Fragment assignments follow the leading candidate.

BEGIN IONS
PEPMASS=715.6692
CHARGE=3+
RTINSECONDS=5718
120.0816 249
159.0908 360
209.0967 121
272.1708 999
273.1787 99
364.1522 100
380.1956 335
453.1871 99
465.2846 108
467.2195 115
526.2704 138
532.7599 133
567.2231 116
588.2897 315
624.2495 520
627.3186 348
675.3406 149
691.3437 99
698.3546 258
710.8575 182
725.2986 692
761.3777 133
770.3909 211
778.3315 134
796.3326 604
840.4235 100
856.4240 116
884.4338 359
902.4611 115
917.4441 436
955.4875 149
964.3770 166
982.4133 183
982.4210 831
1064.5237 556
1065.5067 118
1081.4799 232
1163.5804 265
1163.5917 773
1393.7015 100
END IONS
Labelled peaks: y2 +PR at 272.1708, y3 +T[Phospho] at 453.1871, y4 +N at 567.2231, y5 +G at 624.2495, y6 +T at 725.2986, y7 +A at 796.3326, y8 +W at 982.4133, y9 +V at 1081.4799, b7 at 588.2897, b10 +LSE at 917.4441, b11 +F at 1064.5237, b11^2+ at 532.7599, b12 +V at 1163.5804, b13^2+ +W at 675.3406, b14^2+ +A at 710.8575, b15^2+ +T at 761.3777, y5-H3PO4 at 526.2704, y6-H3PO4 at 627.3186, y7-H3PO4 at 698.3546, y7-H2O at 778.3315, y8-H3PO4 at 884.4338, b9-H2O at 770.3909, int(SEF) at 364.1522, int(PGGPA) at 380.1956, immonium F at 120.0816, immonium W at 159.0908
Plausible peptides:
- AHPGGPALSEFVWATGNT[Phospho]PR (secure)
Chemical formula: C93H138N27O30P
Error: +0.8 ppm
Explained intensity: 73%
Backbone bonds with an ion: 10 of 19
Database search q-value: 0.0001

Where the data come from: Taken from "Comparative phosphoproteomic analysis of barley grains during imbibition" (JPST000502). Sample conditions: organism: Hordeum vulgare; strain: Golden Promise; material: embryo; extract: phosphopeptide enrichment (HAMMOC, titania). Proteolysis: trypsin. Instrument of acquisition: TripleTOF 5600.